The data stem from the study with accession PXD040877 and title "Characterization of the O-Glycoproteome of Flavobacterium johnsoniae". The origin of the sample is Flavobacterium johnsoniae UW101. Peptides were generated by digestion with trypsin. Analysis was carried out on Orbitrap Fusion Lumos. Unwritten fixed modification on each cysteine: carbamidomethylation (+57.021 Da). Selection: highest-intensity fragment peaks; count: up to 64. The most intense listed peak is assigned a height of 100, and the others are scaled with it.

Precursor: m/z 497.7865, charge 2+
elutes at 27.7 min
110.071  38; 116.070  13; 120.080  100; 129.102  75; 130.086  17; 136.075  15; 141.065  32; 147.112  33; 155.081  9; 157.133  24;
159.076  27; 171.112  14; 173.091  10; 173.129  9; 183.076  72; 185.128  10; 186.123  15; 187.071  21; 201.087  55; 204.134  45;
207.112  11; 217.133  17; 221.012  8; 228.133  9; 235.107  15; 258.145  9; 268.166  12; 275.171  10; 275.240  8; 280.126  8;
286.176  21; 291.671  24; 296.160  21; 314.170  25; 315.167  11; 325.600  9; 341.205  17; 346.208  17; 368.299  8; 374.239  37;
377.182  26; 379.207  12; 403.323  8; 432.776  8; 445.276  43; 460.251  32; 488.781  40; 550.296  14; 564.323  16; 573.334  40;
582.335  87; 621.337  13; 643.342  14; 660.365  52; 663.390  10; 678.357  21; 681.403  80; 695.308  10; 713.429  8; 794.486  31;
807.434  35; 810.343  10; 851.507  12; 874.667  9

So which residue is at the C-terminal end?
Lysine, symbol K.

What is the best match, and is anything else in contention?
{"[Acetyl]-TGIVHAGIGK": "85%"}

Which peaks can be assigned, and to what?
Imm-H at 110.07, a1 at 116.07, y1-18 at 129.10, y1-17 at 130.09, y1 at 147.11, int GI at 171.11, a2 at 173.09, b2-18 at 183.08, y2-18 at 186.12, b2 at 201.09, y2 at 204.13, int GIG at 228.13, a3 at 286.18, y6^2 at 291.67, b3-18 at 296.16, b3 at 314.17, y7^2 at 341.21, y4 at 374.24, int HAGI at 379.21, y5 at 445.28, precursor-18^2 at 488.78, b5 at 550.30, y6 at 582.34, b6 at 621.34, b7 at 678.36, y7 at 681.40, y8 at 794.49, y9 at 851.51

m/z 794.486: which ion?
You are looking at y8 at m/z 794.486, which corresponds to the last 8 residues (IVHAGIGK), charge 1+.